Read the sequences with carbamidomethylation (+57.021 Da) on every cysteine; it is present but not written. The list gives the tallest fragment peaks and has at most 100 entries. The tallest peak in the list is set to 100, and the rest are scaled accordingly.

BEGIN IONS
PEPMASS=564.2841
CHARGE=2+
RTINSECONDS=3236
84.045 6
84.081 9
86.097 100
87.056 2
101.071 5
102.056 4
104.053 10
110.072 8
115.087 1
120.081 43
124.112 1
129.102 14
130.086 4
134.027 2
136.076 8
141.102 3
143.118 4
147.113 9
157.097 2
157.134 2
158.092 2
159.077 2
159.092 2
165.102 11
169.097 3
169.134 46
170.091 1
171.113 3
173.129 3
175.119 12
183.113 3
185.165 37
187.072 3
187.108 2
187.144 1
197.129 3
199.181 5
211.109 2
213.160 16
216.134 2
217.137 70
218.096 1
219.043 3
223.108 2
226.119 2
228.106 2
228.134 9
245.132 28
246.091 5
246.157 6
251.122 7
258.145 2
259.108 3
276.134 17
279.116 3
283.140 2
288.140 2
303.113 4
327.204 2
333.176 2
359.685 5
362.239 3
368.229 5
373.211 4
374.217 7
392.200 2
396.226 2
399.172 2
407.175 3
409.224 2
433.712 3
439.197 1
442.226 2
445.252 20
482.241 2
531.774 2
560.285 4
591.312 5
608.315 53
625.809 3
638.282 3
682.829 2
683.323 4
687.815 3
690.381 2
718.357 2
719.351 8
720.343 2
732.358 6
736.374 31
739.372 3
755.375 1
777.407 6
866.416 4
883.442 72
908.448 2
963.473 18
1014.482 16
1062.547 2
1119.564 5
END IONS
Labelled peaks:
ion	m/z
y1	175.119
y2	246.157
y3	374.217
y4	445.252
y5	608.315
y6	736.374
y7	883.442
y7²⁺	442.226
y8	1014.482
b2	245.132
b3	392.200
b5	683.323
y1-NH3	158.092
y6-NH3	719.351
y7-NH3	866.416
y7-NH3²⁺	433.712
a2	217.137
internal MF-CO	251.122
internal FQ	276.134
internal MF	279.116
internal MFQ	407.175
internal FQY	439.197
imm. Q-NH3	84.045
imm. L/I	86.097
imm. Q	101.071
imm. M	104.053
imm. F	120.081
imm. Y	136.076
Rank 1: IMFQYAQAR
Chance of being right: 0.99
Modifications: none
Calculated monoisotopic mass: 1126.5593 Da
Error: -5.1 ppm
Bonds covered: 8 of 8
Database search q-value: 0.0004

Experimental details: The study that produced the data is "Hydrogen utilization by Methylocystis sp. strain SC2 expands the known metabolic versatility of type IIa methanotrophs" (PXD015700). The sample derives from Methylocystis hydrogenophila. Conditions of this sample: strain: SC2; material: cells. Cleavage enzyme: trypsin. Spectrometer: Q Exactive.